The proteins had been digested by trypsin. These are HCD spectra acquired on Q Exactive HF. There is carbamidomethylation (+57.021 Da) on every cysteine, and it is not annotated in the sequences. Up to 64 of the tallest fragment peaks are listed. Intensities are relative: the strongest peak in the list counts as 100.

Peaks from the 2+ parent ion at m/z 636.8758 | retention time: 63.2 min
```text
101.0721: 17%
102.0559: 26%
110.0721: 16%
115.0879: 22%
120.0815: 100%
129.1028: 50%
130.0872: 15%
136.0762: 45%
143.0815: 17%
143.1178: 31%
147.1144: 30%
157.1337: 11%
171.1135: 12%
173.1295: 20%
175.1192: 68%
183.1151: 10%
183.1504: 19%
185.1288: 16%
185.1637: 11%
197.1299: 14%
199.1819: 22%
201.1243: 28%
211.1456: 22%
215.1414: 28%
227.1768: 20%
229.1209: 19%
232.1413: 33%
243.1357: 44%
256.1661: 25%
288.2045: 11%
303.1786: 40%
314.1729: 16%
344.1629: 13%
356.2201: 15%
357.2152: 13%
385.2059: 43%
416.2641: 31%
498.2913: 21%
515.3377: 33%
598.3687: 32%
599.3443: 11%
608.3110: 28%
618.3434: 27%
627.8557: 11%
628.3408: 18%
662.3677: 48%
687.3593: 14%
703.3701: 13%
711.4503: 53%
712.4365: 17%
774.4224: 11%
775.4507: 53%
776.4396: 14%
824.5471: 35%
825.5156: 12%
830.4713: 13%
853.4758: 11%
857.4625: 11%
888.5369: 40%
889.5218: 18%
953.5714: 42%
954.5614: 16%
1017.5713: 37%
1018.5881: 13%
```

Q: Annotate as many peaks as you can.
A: y1 175.1192, y2 232.1413, y3 303.1786, y4 416.2641, y6 662.3677, y7 775.4507, y8 888.5369, y9 1017.5713, b2 143.0815, b3 256.1661, b4 385.2059, b5 498.2913, y6-CH4SO 598.3687, y7-CH4SO 711.4503, a2 115.0879, a4 357.2152, AIE internal 314.1729, IEL internal 356.2201, immonium E 102.0559

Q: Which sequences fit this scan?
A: AAIELLM[+15.9949]VLAGR
ID confidence: 0.99

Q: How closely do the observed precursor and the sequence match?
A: That is an error of +7.8 ppm, since the calculated m/z is 636.8708.

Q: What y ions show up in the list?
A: y1, y2, y3, y4, y6, y7, y8 and y9.

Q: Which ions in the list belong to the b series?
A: b2, b3, b4 and b5.

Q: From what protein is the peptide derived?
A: F-box/LRR-repeat protein 8 (FBXL8, Q96CD0), residues 88 to 99.